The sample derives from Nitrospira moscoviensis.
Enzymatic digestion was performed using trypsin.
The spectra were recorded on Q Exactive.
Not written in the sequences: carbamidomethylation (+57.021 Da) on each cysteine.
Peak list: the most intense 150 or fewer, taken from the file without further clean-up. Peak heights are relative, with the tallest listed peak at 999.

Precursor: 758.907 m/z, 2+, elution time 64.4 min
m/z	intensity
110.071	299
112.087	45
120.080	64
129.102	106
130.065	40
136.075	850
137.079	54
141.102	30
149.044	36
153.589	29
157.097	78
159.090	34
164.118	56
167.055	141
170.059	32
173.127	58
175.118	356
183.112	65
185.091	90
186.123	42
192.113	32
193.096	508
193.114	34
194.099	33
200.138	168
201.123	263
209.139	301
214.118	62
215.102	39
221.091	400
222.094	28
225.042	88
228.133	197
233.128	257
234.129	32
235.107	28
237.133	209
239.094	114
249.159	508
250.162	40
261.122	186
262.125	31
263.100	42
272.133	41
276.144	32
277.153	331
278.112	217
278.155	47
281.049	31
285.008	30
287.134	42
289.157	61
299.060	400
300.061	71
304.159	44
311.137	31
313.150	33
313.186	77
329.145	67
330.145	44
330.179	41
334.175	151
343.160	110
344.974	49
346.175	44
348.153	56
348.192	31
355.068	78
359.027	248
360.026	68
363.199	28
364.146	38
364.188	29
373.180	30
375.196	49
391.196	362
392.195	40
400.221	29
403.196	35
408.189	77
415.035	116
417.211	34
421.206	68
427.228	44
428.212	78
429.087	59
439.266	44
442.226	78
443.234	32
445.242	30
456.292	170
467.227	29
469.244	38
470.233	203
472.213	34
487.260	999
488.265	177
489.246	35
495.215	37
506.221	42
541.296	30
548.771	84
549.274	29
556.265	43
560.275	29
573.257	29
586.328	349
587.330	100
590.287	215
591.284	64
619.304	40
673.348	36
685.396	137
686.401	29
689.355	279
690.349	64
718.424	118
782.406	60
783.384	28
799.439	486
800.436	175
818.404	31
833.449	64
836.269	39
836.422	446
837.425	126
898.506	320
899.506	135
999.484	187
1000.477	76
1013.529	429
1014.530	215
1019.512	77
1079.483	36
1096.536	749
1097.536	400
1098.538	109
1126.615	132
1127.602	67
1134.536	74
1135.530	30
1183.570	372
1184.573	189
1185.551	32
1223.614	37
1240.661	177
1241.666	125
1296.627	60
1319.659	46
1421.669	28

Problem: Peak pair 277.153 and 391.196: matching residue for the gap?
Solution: Spacing 114.043 -> asparagine (N), residue mass 114.043.

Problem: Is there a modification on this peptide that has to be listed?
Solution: Negative.

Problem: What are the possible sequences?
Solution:
1. IYNLDVNVVPTNR, firm, 99%

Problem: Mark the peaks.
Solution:
175.118	y1 +R
289.157	y2 +N
487.260	y4 +PT
586.328	y5 +V
685.396	y6 +V
799.439	y7 +N
400.221	y7²⁺
898.506	y8 +V
1013.529	y9 +D
1126.615	y10 +L
1240.661	y11 +N
277.153	b2 +IY
391.196	b3 +N
619.304	b5 +LD
1127.602	b10
272.133	y2-NH3
469.244	y4-H2O
470.233	y4-NH3
782.406	y7-NH3
249.159	a2
363.199	a3
313.150	internal PTN
313.186	internal VNV
329.145	internal DVN
343.160	internal NLD
428.212	internal DVNV
442.226	internal NLDV
506.221	internal YNLD
112.087	imm(R-NH3)
136.075	imm(Y)
137.079	imm(Y) 13C
250.162	a2 13C
278.155	b2 13C
443.234	internal NLDV 13C
488.265	y4 13C
587.330	y5 13C
686.401	y6 13C
800.436	y7 13C
899.506	y8 13C
1014.530	y9 13C
1241.666	y11 13C
Probably co-isolated: GYISPYFVTNAER [z=2] - b2 221.091, y2 304.159, b3 334.175, y3 375.196, b4 421.206, y5 590.287, y6 689.355, y7 836.422, y8 999.484, y9 1096.536, y10 1183.570